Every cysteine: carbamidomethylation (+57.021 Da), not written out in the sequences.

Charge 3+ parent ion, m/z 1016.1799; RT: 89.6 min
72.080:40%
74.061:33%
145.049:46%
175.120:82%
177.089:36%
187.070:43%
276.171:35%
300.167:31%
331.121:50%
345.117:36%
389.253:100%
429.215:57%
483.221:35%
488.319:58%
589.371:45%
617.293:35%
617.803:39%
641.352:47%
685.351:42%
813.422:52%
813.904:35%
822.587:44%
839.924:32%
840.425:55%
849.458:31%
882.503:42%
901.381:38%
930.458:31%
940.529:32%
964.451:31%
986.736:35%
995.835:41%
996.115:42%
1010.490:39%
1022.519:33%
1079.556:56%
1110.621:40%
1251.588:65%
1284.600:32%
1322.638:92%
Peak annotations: immonium V 72.08 | immonium T 74.06 | y1 175.12 | y2 276.17 | internal K(+43.01)Q 300.17 | y3 389.25 | b5 429.22 | y4 488.32 | y5 589.37 | y12-H2O(2+) 617.29 | b7 641.35 | b16(2+) 813.42 | b9 940.53 | prec-NH3(3+) 1010.49 | y9 1022.52 | y10 1079.56 | b11 1110.62 | y12 1251.59 | y13 1322.64
Rank 1: NVGASLVK(+43.01)QVANATNDVAGDGTTCATVLTR
How sure: 40%
Measured neutral mass: 3045.518 Da

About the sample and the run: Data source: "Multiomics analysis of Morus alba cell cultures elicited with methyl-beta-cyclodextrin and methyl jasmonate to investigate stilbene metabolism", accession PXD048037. Source organism: Morus alba. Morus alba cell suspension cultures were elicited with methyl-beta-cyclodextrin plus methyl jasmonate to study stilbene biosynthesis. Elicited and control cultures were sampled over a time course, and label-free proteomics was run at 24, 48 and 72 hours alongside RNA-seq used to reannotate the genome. Conditions of this sample: material: suspension culture cells; extract: total protein, phenol extraction, tryptic digest. The digestion used trypsin. Recorded with CID fragmentation (instrument: 6550 iFunnel Q-TOF LC/MS).